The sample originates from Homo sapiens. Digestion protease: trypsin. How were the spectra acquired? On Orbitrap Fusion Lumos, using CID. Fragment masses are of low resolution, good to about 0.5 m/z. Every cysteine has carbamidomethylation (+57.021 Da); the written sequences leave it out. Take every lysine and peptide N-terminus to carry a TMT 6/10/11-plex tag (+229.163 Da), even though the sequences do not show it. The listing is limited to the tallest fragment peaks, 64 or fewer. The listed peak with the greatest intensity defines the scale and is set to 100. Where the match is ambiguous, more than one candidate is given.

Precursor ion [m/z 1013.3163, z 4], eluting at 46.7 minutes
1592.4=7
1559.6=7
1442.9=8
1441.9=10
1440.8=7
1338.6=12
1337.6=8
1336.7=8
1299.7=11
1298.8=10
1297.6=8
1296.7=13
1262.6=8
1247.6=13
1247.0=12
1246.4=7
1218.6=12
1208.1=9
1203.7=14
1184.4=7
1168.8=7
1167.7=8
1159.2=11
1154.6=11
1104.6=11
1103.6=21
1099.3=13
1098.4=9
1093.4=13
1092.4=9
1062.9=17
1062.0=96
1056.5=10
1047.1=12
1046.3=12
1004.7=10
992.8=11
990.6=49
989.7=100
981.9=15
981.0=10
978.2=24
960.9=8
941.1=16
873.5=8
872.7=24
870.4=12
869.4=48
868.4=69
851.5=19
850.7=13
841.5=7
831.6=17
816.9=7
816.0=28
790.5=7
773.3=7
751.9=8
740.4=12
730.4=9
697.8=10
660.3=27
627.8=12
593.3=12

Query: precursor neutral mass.
4049.236 Da, calculated as (m/z − 1.00728) × 4.

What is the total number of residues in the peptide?
Its length is 31 residues.

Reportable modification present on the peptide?
No modifications to list.

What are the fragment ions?
mz,ion
790.5,y3
1004.7,y5
816.0,y12 2+
872.7,y13 2+
941.1,y14 2+
989.7,y15 2+
660.3,y15 3+
1046.3,y16 2+
1167.7,y18 2+
1247.0,y20 2+
831.6,y20 3+
1062.0,y26 3+
593.3,b3
740.4,b4
868.4,b5
1296.7,b9
1103.6,y6 or y17 2+
869.4,b5 isotope
1297.6,b9 isotope

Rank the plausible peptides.
SIYFQPPSFYVSAQDLPHIENGGVAVLTGKK (almost certain)